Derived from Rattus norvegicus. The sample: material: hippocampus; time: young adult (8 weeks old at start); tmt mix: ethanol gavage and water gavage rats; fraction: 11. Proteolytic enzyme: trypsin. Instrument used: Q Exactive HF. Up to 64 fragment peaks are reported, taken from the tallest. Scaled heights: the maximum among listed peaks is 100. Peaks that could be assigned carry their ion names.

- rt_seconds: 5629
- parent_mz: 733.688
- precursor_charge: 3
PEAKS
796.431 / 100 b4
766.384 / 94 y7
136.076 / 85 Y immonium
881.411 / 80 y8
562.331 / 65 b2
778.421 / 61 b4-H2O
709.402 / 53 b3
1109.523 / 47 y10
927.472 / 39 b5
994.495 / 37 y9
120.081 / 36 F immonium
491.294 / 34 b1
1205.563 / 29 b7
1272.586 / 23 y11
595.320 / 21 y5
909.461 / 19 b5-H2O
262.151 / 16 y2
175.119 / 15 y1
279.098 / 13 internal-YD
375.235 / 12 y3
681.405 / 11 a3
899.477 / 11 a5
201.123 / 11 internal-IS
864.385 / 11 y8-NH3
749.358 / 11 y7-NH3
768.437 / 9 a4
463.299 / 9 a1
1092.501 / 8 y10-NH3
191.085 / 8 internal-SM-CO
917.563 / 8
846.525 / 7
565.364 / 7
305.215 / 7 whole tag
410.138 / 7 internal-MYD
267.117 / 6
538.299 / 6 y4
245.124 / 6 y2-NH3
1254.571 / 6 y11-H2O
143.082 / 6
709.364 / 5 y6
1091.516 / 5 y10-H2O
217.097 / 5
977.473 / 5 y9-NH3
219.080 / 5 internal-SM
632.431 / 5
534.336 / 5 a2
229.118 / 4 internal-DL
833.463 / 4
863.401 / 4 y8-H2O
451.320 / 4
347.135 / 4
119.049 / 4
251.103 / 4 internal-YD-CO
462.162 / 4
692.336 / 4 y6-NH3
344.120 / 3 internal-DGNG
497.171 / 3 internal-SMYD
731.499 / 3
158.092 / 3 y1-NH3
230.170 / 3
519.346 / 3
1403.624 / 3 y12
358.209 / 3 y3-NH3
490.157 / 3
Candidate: (tmtpro)-WAFSMYDLDGNGYISR (prob. 99%)
Molecular formula: C94[13C]7H144N22[15N]2O29S | Monoisotopic mass: 2198.0427 Da | Cleavages seen: 15 of 15 | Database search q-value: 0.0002